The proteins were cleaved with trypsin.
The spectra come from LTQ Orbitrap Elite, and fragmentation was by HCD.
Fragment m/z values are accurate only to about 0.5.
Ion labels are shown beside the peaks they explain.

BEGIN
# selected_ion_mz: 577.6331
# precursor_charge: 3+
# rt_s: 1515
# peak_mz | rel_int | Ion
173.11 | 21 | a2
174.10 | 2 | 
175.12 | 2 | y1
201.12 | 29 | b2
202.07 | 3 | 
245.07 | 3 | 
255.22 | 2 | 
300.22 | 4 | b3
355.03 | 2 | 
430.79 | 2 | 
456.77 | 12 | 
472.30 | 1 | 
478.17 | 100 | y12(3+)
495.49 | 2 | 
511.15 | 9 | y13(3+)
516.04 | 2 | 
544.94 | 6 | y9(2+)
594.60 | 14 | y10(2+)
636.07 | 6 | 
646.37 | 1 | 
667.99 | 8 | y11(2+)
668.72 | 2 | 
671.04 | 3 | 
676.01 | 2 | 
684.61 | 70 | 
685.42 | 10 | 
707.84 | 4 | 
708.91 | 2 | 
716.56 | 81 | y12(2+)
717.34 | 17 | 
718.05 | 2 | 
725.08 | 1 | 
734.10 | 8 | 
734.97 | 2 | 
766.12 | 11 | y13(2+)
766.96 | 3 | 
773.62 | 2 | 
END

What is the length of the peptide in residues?
Length: 15 residues.

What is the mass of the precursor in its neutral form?
1729.877 Da, which is the difference m/z − 1.00728 multiplied by 3.

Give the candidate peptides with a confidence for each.
SLVPM[Oxidation]VVEQTNRGER
Reliability: 99%

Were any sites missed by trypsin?
Uncut after R12; total 1.

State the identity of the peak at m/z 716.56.
That's y12(2+) at m/z 716.56, in other words the last 12 residues (PMVVEQTNRGER), charge 2+.

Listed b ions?
b2 and b3.

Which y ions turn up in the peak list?
y1, y9, y10, y11, y12 and y13.